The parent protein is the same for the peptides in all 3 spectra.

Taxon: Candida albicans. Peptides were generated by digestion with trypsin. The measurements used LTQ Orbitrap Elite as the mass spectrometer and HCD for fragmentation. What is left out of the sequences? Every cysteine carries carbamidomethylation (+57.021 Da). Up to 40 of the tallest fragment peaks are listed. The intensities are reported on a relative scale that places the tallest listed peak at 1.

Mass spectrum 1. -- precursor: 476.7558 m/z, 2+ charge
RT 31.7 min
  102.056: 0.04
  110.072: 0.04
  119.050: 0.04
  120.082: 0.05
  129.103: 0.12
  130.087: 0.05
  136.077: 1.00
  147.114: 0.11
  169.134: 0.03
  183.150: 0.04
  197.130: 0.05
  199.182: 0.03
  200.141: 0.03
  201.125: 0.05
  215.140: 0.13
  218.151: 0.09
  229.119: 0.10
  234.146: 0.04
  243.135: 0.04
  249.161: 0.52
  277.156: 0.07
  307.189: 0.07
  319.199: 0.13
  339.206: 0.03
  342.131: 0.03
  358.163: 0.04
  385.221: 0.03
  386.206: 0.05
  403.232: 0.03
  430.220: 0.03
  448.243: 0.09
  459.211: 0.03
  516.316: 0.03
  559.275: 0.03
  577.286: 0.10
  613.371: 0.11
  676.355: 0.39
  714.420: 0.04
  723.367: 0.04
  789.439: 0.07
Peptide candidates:
1. YIVEETAK, firm
Peaks accounted for: 136.077 -> immonium Y, 249.161 -> a2, 676.355 -> y6, 319.199 -> y3, 129.103 -> y1-H2O, 147.114 -> y1, 577.286 -> y5, 229.119 -> internal VE, 448.243 -> y4, 218.151 -> y2, 277.156 -> b2, 789.439 -> y7, 130.087 -> y1-NH3, 201.125 -> y2-NH3, 358.163 -> internal VEE, 102.056 -> immonium E, 200.141 -> y2-H2O, 559.275 -> y5-H2O, 459.211 -> internal VEET

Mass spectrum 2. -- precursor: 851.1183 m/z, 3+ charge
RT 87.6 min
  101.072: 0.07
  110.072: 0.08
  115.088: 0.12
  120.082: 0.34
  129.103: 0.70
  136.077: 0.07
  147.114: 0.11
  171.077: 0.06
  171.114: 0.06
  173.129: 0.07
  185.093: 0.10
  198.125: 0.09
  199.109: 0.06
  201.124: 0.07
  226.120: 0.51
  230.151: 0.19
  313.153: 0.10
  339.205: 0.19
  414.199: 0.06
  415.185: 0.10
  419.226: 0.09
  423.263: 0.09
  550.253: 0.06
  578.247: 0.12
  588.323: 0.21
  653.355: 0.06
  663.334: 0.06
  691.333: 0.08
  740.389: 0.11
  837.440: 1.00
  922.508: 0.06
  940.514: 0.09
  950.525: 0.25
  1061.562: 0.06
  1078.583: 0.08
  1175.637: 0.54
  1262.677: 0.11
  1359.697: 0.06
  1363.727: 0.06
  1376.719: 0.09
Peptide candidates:
1. VTKPTPTNTFTTSPQLPSTEYLK, firm
Peaks accounted for: 837.440 -> y7, 129.103 -> y1-H2O, 1175.637 -> y10, 226.120 -> internal PQ, 120.082 -> immonium F, 950.525 -> y8, 588.323 -> y10^2+, 339.205 -> internal PQL, 230.151 -> internal TK, 578.247 -> internal PSTEY, 1262.677 -> y11, 147.114 -> y1, 740.389 -> y6, 313.153 -> internal PTN, 185.093 -> internal SP, 415.185 -> internal PSTE, 423.263 -> y3, 940.514 -> b9, 1376.719 -> b13, 198.125 -> internal PQ-CO, 419.226 -> y7^2+, 691.333 -> internal PSTEYL, 1078.583 -> y9, 101.072 -> immonium Q, 201.124 -> b2, 173.129 -> a2, 136.077 -> immonium Y, 199.109 -> internal PT, 1061.562 -> y9-NH3, 414.199 -> internal TPTN, 1363.727 -> y12, 653.355 -> y5, 171.114 -> internal PT-CO, 1359.697 -> b13-NH3, 922.508 -> b9-H2O

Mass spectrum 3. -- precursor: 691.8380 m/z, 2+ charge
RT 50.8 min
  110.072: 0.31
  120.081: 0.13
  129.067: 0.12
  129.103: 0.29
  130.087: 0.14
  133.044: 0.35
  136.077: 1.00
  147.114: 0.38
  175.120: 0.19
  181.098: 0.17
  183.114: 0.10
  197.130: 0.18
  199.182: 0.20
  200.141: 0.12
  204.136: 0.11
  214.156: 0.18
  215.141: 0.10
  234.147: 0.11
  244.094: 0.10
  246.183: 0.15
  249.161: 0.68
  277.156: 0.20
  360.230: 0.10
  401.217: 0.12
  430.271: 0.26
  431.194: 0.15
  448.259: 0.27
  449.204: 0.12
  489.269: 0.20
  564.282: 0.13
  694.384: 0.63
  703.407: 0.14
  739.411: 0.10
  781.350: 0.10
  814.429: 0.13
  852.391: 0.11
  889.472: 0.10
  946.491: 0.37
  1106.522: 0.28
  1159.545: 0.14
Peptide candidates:
1. IYCGGETIDQVK, firm
Peaks accounted for: 136.077 -> immonium Y, 249.161 -> a2, 147.114 -> y1, 946.491 -> y9, 133.044 -> immonium C(cam), 129.103 -> y1-H2O, 1106.522 -> y10, 489.269 -> y4, 277.156 -> b2, 197.130 -> internal TI-H2O, 246.183 -> y2, 703.407 -> y6, 130.087 -> y1-NH3, 814.429 -> y7-H2O, 889.472 -> y8, 215.141 -> internal TI, 244.094 -> internal DQ

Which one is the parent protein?
Proline dehydrogenase (PUT1, A0A1D8PNH4).

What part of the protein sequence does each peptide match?
VTKPTPTNTFTTSPQLPSTEYLK (55-77), IYCGGETIDQVK (122-133), YIVEETAK (166-173).

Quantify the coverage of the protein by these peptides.
Coverage = 43/489 residues = 9%.